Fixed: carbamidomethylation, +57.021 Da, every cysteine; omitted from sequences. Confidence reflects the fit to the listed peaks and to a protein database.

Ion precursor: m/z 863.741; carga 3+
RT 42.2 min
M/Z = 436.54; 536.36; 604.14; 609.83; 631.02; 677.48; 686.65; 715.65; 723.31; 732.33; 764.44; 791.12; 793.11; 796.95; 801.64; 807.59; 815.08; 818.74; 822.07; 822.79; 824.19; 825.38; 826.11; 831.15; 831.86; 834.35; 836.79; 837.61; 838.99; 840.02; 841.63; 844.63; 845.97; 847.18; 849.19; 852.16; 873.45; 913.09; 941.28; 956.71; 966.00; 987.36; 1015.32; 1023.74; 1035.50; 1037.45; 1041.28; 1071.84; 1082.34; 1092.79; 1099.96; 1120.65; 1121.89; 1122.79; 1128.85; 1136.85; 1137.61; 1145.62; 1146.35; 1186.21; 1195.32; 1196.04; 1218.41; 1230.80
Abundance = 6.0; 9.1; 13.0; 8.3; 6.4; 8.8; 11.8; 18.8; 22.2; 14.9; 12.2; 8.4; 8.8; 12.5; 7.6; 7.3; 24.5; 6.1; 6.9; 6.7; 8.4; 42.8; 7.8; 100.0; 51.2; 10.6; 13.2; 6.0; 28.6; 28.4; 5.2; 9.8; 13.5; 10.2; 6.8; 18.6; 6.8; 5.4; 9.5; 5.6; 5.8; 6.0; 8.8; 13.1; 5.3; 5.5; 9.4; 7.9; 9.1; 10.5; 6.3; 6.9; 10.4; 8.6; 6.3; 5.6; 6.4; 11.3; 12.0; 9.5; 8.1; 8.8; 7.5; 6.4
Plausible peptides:
1) SLEDVEKNNDNLFTGT[Phospho]QSELKK	0.50
2) SLEDVEKNNDNLFT[Phospho]GTQSELKK	0.30
3) SLEDVEKNNDNLFTGTQS[Phospho]ELKK	0.20
Too few site-determining ions to place the modification firmly.
Protein's organism: Mus musculus
Ion assignments (top candidate):
| m/z | ion |
|---|---|
| 536.36 | y9(2+) |
| 604.14 | y5 |
| 609.83 | y10(2+) |
| 677.48 | b12-18(2+) |
| 686.65 | b12(2+) |
| 723.31 | y12(2+) |
| 732.33 | y6 |
| 831.15 | parent-98(3+) |
| 838.99 | b15(2+) |
| 845.97 | y15-98(2+) |
| 1023.74 | y17(2+) |
| 1120.65 | y10-98 |
| 1146.35 | y20-98(2+) |
| 1186.21 | y20-18(2+) |
| 1195.32 | y20(2+) |
| 1218.41 | y10 |

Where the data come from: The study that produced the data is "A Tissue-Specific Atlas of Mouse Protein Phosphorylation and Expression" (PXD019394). Sampled organism(s): Mus musculus. Sample conditions: run type: fraction series; material: testis; extract: phosphopeptides, SCX-IMAC enrichment; fraction: 12. Protease for the digest: trypsin. Fragmentation was carried out by CID, with LTQ Orbitrap as the instrument. MS2 resolution: low (0.5 m/z tolerance).